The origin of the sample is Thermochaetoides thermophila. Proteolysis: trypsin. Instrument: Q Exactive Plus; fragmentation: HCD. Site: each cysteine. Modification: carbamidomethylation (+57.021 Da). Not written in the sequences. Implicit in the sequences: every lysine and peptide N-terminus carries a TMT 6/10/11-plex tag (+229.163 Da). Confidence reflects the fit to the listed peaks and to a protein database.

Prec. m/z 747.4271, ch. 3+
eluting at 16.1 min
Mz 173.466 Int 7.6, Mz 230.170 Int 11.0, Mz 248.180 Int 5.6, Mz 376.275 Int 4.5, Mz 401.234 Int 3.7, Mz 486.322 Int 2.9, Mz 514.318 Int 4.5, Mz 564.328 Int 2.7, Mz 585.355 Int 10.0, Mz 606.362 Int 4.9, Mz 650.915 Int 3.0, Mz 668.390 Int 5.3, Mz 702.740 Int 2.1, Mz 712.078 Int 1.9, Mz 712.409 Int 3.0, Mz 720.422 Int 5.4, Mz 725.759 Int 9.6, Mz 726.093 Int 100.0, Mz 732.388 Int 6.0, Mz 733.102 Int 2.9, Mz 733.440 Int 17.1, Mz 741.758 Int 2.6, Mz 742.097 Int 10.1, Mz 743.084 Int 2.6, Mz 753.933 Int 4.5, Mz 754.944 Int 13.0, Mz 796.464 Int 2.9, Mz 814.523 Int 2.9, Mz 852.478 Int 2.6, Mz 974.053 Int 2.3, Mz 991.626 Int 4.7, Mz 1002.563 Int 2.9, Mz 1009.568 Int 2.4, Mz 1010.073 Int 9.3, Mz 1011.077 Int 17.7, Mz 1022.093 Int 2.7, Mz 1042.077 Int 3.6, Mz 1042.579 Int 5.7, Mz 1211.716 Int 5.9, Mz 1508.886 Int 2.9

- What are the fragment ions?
  726.093 is precursor-CH4SO+++, 754.944 is y10++, 230.170 is intact tag, 585.355 is b4, 732.388 is b5, 1211.716 is y7, 668.390 is b5-CH4SO, 606.362 is y7++, 991.626 is y5, 514.318 is b3, 376.275 is y1, 401.234 is b2, 486.322 is a3, 1508.886 is y10, 852.478 is b7-CH4SO

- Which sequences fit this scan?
  1. GNLAM(ox)PSIGYGSNKK: near certain, 99%

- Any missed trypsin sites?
  The count is 1, after K14.

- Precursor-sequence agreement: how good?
  From the calculated m/z, 747.4274, an error of -0.4 ppm follows.

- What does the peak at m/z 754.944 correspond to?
  The ion y10++ accounts for m/z 754.944: the last 10 residues (PSIGYGSNKK), charge 2+.

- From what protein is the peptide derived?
  60S ribosomal protein L32-like protein (CTHT_0027000, G0S6V4, Chaetomium thermophilum), residues 49 to 63.